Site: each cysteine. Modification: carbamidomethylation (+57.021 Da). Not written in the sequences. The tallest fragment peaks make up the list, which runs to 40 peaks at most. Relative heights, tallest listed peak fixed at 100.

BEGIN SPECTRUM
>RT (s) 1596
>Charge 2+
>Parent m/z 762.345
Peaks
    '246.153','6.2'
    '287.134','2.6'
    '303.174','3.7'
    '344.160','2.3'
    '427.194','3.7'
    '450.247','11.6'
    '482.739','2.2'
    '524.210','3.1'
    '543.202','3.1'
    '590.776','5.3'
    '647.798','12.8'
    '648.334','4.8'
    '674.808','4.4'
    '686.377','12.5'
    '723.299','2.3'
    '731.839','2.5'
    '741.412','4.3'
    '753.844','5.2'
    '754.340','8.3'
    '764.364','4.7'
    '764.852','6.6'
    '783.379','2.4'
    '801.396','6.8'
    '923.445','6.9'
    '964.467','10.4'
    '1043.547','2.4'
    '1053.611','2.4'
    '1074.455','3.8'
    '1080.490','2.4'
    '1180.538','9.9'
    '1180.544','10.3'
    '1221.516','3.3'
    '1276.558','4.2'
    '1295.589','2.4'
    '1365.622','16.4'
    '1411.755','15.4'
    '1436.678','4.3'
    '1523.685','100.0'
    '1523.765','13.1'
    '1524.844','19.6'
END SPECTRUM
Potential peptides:
#1 SAANTDYDHVFGAR: firm
PTMs: none
Elemental formula: C65H94N20O23
Calculated monoisotopic mass: 1522.6801 Da
Bonds covered: 10 of 13
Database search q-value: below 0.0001
Organism: Caulobacter vibrioides
Observed mass: 1522.675 Da
Stretches of unproven order: T5-D6, H9-V10, A13-R14
Fragment matches:
246.153,y2
287.134,int. ANT
303.174,y3
344.160,b4
427.194,b5-H2O
450.247,y4
482.739,y8++
543.202,b6-NH3
590.776,y10++
647.798,y11++
674.808,y12-NH3++
686.377,y6
723.299,b7
753.844,p-NH3++
754.340,p-NH3++ 13C
783.379,y7-H2O
801.396,y7
964.467,y8
1074.455,b10
1180.538,y10
1221.516,b11
1276.558,y11-H2O
1365.622,y12
1436.678,y13
1523.685,p

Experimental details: Derived from Caulobacter vibrioides NA1000. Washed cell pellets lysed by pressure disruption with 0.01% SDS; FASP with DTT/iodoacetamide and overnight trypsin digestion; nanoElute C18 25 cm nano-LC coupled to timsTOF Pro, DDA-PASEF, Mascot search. Conditions of this sample: strain: NA1000; material: whole cells. Protease: trypsin. Note that the instrument was timsTOF Pro.